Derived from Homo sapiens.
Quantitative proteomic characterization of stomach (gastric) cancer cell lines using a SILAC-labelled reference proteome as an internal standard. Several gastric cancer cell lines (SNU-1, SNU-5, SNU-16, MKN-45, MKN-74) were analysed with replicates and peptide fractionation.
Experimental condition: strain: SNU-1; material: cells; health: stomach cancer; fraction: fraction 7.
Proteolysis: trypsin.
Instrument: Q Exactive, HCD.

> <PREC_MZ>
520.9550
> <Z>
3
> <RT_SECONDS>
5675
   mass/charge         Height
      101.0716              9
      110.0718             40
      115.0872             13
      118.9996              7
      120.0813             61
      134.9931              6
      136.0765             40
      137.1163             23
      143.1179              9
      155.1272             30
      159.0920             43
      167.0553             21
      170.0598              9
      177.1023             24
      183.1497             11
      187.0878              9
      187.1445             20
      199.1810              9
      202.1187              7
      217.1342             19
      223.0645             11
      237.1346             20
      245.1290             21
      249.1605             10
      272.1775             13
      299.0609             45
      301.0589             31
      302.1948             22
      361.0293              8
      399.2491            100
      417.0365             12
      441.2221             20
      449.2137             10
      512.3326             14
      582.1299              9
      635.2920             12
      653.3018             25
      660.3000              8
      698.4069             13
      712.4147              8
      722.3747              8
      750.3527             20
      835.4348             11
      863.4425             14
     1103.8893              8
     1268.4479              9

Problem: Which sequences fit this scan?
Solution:
1. GFVHPDPLWIPFK[+8.0142] (99%)

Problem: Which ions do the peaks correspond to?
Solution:
110.0718  immonium H
120.0813  immonium F
137.1163  y1-H2O+
155.1272  y1+
159.0920  immonium W
177.1023  a2+
187.0878  b2-H2O+
217.1342  internal PF-CO
237.1346  internal VH
245.1290  internal PF
302.1948  y2+
399.2491  y3+
441.2221  b4+
449.2137  internal VHPD
512.3326  y4+
635.2920  b6-H2O+
653.3018  b6+
698.4069  y5+
750.3527  b7+
863.4425  b8+

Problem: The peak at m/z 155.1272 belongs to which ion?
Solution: You are looking at y1+ at m/z 155.1272, which corresponds to the last residue (K), charge 1+.

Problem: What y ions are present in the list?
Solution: y1, y2, y3, y4 and y5.